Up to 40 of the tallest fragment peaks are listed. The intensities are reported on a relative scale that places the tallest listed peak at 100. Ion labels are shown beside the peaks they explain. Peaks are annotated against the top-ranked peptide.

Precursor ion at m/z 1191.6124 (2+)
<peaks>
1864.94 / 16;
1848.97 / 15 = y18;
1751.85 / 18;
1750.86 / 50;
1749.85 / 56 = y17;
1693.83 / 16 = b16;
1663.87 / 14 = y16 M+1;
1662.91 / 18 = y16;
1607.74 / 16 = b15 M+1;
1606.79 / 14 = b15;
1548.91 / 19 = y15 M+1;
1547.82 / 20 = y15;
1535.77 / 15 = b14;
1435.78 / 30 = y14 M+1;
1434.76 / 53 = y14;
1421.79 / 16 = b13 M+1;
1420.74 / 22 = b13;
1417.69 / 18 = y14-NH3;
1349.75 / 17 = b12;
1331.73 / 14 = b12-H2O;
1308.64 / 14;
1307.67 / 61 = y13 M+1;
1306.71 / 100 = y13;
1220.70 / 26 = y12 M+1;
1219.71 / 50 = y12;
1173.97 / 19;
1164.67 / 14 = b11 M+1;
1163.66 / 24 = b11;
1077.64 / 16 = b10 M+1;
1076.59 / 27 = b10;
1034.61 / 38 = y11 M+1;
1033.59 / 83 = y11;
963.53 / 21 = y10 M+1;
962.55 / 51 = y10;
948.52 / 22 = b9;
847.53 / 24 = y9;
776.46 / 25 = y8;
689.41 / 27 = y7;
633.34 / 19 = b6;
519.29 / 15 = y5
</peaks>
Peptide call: AYVSLVSDLQSWADASGLATSLK
Probability: 0.99
Also possible: none
Modifications: none; Molecular formula: C106H168N26O36; Intensity explained: 90%; Cleavages seen: 13 of 22; Protein: Maintenance of Photosystem II under High light 2 C-terminal domain-containing protein (CHLRE_06g256250v5, A8HY43); Organism: Chlamydomonas reinhardtii; Residues the ladder does not order: A1-L5, G17-L18, A19-K23

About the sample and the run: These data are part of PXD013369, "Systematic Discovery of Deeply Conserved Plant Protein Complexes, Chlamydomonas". Sample source (organism): Chlamydomonas reinhardtii. Protease: trypsin. Ion dissociation was performed by CID. Expect fragment mass errors of up to 0.5 m/z.